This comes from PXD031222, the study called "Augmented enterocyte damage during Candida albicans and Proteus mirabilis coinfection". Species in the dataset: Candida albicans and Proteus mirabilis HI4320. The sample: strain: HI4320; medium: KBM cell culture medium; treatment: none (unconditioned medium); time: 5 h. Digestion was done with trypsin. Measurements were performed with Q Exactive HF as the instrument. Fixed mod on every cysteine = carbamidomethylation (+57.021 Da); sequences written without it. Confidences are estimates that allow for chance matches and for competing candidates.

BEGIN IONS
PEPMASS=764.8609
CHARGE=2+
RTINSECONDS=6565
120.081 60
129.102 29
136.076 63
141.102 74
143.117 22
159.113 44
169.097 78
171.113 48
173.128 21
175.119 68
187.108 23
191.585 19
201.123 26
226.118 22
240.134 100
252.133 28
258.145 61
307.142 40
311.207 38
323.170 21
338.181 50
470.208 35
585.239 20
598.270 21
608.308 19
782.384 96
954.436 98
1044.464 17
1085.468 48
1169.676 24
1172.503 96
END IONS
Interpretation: LGSVSMGDAIMEYR, probability 99%
Modified residues: none; Elemental formula: C64H105N17O22S2; Calculated monoisotopic mass: 1527.7062 Da; Share of listed intensity explained: 65%; Cleavages seen: 9 of 13; Protein: LPS-assembly protein LptD (imp, B4F2H9); Protein positions: 634-647; Protein's organism: Proteus mirabilis; Stretches of unproven order: L1-G2, G7-D8, A9-I10, M11-E12
Explained peaks: 136.076 Imm-Y; 143.117 a_2; 159.113 internal SV-28; 169.097 internal SV-18; 171.113 b_2; 175.119 y_1; 187.108 internal SV; 240.134 b_3-18; 258.145 b_3; 338.181 y_2; 598.270 y_4; 782.384 y_6; 954.436 y_8; 1085.468 y_9; 1172.503 y_10